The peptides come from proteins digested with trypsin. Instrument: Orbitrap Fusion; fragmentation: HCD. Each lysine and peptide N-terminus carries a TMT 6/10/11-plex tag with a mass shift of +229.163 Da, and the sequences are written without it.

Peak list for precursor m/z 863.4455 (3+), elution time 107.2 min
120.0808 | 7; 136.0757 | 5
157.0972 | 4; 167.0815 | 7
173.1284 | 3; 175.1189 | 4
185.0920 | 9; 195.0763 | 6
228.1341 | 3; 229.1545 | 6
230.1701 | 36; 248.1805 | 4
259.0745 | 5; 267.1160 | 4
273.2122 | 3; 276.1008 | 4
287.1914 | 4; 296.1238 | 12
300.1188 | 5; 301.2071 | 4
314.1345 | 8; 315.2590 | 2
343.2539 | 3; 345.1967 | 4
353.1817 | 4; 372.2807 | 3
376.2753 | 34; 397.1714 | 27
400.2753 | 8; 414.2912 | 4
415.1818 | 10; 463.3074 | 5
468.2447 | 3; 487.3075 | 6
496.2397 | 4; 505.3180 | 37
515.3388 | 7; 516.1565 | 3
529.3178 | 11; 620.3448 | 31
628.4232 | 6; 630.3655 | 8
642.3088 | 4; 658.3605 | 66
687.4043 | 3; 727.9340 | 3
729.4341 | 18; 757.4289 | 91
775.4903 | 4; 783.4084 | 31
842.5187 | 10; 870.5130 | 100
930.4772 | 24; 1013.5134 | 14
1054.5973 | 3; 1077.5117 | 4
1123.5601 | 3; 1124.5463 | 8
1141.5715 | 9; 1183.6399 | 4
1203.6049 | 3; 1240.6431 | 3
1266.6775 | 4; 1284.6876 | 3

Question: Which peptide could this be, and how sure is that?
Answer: GIEEVIPSETVQM(ox)FYDEK
Match confidence: very strong

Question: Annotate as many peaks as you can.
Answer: 120.0808 immonium F | 136.0757 immonium Y | 157.0972 internal-PS-CO | 167.0815 internal-PS-H2O | 185.0920 internal-PS | 228.1341 internal-VQ | 230.1701 cleaved tag | 276.1008 internal-QM(ox) | 287.1914 b1 | 296.1238 internal-PSE-H2O | 314.1345 internal-PSE | 372.2807 a2 | 376.2753 y1 | 400.2753 b2 | 415.1818 internal-PSET | 487.3075 y2-H2O | 505.3180 y2 | 529.3178 b3 | 620.3448 y3 | 630.3655 a4 | 642.3088 internal-PSETVQ | 658.3605 b4 | 729.4341 a5 | 757.4289 b5 | 783.4084 y4 | 842.5187 a6 | 870.5130 b6 | 930.4772 y5 | 1013.5134 y6-CH4SO | 1054.5973 b8 | 1077.5117 y6 | 1141.5715 y7-CH4SO | 1183.6399 b9 | 1240.6431 y8-CH4SO | 1266.6775 b10-H2O | 1284.6876 b10

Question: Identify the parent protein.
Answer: Titin (sls, Q9I7U4), residues 6673 to 6690.

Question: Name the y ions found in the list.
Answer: y1, y2, y3, y4, y5 and y6.

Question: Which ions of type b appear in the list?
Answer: b1, b2, b3, b4, b5, b6, b8, b9 and b10.